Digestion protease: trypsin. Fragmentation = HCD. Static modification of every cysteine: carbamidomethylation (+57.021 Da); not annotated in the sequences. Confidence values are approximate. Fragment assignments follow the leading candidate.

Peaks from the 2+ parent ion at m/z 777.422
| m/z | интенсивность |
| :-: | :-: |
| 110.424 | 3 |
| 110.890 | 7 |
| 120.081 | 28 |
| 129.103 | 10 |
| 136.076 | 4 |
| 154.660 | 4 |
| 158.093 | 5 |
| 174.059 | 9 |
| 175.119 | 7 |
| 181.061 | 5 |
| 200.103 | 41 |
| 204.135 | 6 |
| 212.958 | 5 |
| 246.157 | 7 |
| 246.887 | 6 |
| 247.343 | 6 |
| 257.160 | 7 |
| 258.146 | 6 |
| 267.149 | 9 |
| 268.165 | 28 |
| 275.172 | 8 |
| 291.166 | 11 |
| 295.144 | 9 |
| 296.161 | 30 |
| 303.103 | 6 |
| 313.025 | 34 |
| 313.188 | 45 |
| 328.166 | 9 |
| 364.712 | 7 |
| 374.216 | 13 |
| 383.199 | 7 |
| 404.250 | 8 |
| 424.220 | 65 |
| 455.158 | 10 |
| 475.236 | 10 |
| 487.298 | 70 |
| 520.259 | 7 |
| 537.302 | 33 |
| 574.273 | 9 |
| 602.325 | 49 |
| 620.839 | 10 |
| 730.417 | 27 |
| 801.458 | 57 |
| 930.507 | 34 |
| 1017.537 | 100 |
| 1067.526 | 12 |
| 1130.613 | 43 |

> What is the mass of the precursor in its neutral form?
(m/z − 1.00728) × 2 = 1552.829 Da.

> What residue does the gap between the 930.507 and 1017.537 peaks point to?
That is a gap of 87.030, so it matches serine (S) (residue mass 87.032).

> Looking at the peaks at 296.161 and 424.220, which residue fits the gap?
Difference 128.059, in line with glutamine (Q) (residue mass 128.059).

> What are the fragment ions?
158.093 = y1-NH3, 175.119 = y1, 200.103 = internal AQ, 246.157 = y2, 268.165 = a3, 296.161 = b3, 313.188 = internal LAQ, 374.216 = y3, 424.220 = b4, 487.298 = y4, 537.302 = b5, 602.325 = y5, 620.839 = y11-H2O++, 730.417 = y6, 801.458 = y7, 930.507 = y8, 1017.537 = y9, 1067.526 = b10, 1130.613 = y10

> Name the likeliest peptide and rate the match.
(-17.03)-QLAQLSEAKDLQAR - near certain, 99%

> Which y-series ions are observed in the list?
y1, y2, y3, y4, y5, y6, y7, y8, y9 and y10.

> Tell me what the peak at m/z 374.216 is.
Peak m/z 374.216 -> y3: the last 3 residues (QAR), charge 1+.

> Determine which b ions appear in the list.
b3, b4, b5 and b10.

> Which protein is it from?
Zinc finger protein SNAI1 (SNAI1, O95863), residues 138 to 151.